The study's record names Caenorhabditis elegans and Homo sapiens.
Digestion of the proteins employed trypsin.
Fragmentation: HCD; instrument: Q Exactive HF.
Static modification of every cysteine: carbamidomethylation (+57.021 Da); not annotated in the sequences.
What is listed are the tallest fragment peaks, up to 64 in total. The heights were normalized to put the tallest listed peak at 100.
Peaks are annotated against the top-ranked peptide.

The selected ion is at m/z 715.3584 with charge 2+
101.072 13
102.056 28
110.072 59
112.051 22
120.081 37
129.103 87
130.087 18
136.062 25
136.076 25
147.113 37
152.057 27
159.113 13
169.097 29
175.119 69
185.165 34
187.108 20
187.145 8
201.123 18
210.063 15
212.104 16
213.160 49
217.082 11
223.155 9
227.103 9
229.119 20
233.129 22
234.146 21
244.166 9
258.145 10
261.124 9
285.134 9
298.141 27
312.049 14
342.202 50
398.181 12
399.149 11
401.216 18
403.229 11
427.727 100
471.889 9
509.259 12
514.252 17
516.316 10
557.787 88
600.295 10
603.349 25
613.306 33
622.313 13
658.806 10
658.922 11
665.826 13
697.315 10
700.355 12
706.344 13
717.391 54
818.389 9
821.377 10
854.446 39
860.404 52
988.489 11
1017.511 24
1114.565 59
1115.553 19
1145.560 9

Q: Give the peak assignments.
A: y7 2+ at 427.727, y9 2+ at 557.787, y1 at 175.119, immonium H at 110.072, y9 at 1114.565, y6 at 717.391, int. IVE at 342.202, int. IV at 213.160, y7 at 854.446, int. IV-CO at 185.165, y10-H2O 2+ at 613.306, b2-H2O at 169.097, immonium E at 102.056, b3-H2O at 298.141, immonium Y at 136.076, y5 at 603.349, y8 at 1017.511, int. PY-CO at 233.129, b2 at 187.108, int. VE at 229.119, int. SI at 201.123, b9 2+ at 514.252, a2 at 159.113, y10 2+ at 622.313, p-H2O 2+ at 706.344, y11 2+ at 665.826, y8 2+ at 509.259, y6-NH3 at 700.355, int. PYH at 398.181, int. SE at 217.082, y3 at 403.229, y4 at 516.316, int. PY at 261.124, int. EP at 227.103

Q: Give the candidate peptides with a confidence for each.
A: VSEPYHNSIVER
How sure: 99%

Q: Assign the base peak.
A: m/z 427.727 is y7 2+: the last 7 residues (HNSIVER), charge 2+.

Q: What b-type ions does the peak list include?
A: b2 and b9.

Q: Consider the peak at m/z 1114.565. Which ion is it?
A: At m/z 1114.565 the ion is y9, which denotes the last 9 residues (PYHNSIVER), charge 1+.